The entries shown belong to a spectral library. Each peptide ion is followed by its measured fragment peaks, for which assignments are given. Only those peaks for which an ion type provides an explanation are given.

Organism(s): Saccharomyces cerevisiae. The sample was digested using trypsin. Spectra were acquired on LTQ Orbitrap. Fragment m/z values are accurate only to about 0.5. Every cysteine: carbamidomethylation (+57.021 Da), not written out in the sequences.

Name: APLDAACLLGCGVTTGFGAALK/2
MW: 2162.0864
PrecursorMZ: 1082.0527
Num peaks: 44
397.2 3 b4
459.3 7 y5
539.2 3 b6
606.4 5 y6
663.4 17 y7
764.5 16 y8
794.5 3 b8-H2O
812.4 10 b8
865.5 41 y9
866.6 4 y9 isotope
907.4 11 b9-H2O
908.4 3 b9-H2O isotope
925.5 26 b9
926.5 3 b9 isotope
964.5 10 y10 or b10-H2O
982.4 10 b10
1021.5 32 y11
1022.6 6 y11 isotope
1124.5 4 b11-H2O
1142.5 11 b11
1181.6 26 y12
1182.6 5 y12 isotope
1238.6 100 y13
1239.7 14 y13 isotope
1280.5 5 b13-H2O
1298.6 25 b13
1299.6 4 b13 isotope
1351.7 28 y14
1352.7 3 y14 isotope
1381.6 4 b14-H2O
1399.6 7 b14
1464.8 13 y15
1465.8 4 y15 isotope
1482.6 7 b15-H2O
1500.5 6 b15
1624.7 18 y16
1625.9 3 y16 isotope
1695.7 7 y17
1704.6 10 b17
1705.7 4 b17 isotope
1766.9 6 y18
1832.7 9 b19
1833.6 3 b19 isotope
1903.8 5 b20
Posterior probability: 0.99

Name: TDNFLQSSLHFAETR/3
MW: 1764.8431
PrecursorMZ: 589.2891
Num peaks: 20
217.1 14 b2
276.3 14 y2
331.2 5 b3
460.3 4 b4-H2O
476.3 5 y4
478.3 17 b4
479.2 4 b4 isotope
481.0 16 y8++
517.4 10 y13+++
524.5 53 y9++
572.3 11 b10++
574.2 9 b5-NH3
575.4 3 b5-NH3 isotope
623.5 7 y5
644.9 91 y11++
718.4 31 y12++
746.2 10 b13++
760.3 4 y6
775.4 100 y13++
833.1 12 y14++
Posterior probability: 0.99

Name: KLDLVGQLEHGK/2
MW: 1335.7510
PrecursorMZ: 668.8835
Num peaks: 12
341.3 9 y3
569.5 16 b5
595.9 17 b11++ or y11-H2O++
604.8 27 y11++
660.1 100 parent-H2O++
768.5 48 y7
867.5 23 y8 or b8
980.6 17 y9
996.6 15 b9
1095.6 14 y10
1133.6 16 b10
1208.6 11 y11
Posterior probability: 0.99

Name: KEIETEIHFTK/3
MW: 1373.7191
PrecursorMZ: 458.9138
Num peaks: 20
323.4 100 y5++
378.8 8 y6-H2O++
395.2 31 y3
422.5 40 b7++
438.5 56 y7++
453.3 11 parent-H2O+++
490.9 16 b8++
500.2 9 b4
502.8 8 y8++
532.4 39 y4
533.5 11 y4 isotope
559.3 25 y9++
615.0 93 b10++
623.8 62 y10++
645.4 21 y5
646.4 6 y5 isotope
730.3 30 b6
731.3 11 b6 isotope
843.6 8 b7
875.5 8 y7
Posterior probability: 0.99